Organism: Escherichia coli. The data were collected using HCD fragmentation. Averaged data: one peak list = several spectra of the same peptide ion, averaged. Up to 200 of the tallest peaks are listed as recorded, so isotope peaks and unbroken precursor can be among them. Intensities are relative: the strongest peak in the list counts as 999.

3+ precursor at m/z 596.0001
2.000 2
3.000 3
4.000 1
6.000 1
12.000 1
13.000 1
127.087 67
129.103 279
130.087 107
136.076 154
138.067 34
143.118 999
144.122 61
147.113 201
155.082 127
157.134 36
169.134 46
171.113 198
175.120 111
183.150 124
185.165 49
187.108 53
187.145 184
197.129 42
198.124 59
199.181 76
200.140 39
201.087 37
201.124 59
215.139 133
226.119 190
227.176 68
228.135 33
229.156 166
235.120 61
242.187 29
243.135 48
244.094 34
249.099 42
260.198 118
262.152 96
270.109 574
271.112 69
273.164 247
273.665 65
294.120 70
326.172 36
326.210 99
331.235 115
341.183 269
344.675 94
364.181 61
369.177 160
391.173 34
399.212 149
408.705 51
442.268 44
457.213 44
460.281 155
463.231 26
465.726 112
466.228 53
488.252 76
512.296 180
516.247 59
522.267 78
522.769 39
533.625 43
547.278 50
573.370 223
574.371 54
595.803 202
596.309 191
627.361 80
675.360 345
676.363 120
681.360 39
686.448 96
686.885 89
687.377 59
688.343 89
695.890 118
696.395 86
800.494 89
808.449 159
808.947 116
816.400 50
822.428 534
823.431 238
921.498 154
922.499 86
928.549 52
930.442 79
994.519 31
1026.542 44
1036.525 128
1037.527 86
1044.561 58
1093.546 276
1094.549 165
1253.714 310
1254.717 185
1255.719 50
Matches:
  GLPQHPIDQNLIEALK 99%
Calculated mass: 1784.9785 Da
Matched intensity: 34%
Annotated peaks: 129.103 is y1-H2O+ | 130.087 is y1-NH3+ | 143.118 is a2+ | 144.122 is a2+ M+1 | 147.113 is y1+ | 171.113 is b2+ | 242.187 is y2-H2O+ | 260.198 is y2+ | 326.172 is int. PID | 331.235 is y3+ | 442.268 is y4-H2O+ | 460.281 is y4+ | 463.231 is int. HPID | 627.361 is y11++ | 681.360 is int. PIDQNL | 686.448 is y6+ | 686.885 is y12-H2O++ | 687.377 is y12-NH3++ | 688.343 is int. PQHPID | 695.890 is y12++ | 696.395 is y12++ M+1 | 800.494 is y7+ | 808.449 is y14++ | 808.947 is y14++ M+1 | 928.549 is y8+ | 1026.542 is y9-NH3+ | 1253.714 is y11+ | 1254.717 is y11+ M+1 | 1255.719 is y11+ M+2